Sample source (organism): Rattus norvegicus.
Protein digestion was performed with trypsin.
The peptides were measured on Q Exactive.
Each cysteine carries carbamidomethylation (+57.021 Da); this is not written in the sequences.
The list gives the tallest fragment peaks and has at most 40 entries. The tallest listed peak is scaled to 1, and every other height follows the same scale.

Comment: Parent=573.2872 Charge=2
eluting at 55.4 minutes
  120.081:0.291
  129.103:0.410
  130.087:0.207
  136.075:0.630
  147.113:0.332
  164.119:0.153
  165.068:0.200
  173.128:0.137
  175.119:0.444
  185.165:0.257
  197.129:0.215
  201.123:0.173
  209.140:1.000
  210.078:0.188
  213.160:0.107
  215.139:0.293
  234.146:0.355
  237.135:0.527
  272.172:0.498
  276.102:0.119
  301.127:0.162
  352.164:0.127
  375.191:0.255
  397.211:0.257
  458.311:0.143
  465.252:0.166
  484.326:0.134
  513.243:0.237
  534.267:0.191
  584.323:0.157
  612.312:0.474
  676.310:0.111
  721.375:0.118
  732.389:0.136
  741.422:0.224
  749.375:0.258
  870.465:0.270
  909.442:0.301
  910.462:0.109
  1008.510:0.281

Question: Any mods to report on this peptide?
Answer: No, none.

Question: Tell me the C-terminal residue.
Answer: K, lysine.

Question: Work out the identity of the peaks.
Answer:
| m/z | ion |
|---|---|
| 147.113 | y1 |
| 234.146 | y2 |
| 397.211 | y3 |
| 534.267 | y4 |
| 909.442 | y7 |
| 1008.510 | y8 |
| 237.135 | b2 |
| 352.164 | b3 |
| 465.252 | b4 |
| 612.312 | b5 |
| 749.375 | b6 |
| 375.191 | b6^2 |
| 129.103 | y1-H2O |
| 130.087 | y1-NH3 |
| 209.140 | a2 |
| 584.323 | a5 |
| 721.375 | a6 |
| 513.243 | int. DLFH |
| 120.081 | imm(F) |
| 136.075 | imm(Y) |

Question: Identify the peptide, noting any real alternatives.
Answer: HVDLFHYSK [very strong]

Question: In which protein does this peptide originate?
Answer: Procollagen-lysine,2-oxoglutarate 5-dioxygenase 1 (Plod1, Q63321), residues 469 to 477.

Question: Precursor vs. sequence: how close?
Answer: That is an error of -5.8 ppm, since the calculated m/z is 573.2905.

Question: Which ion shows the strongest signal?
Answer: The annotation at m/z 209.140 is a2, which stands for the first 2 residues (HV), charge 1+, minus CO.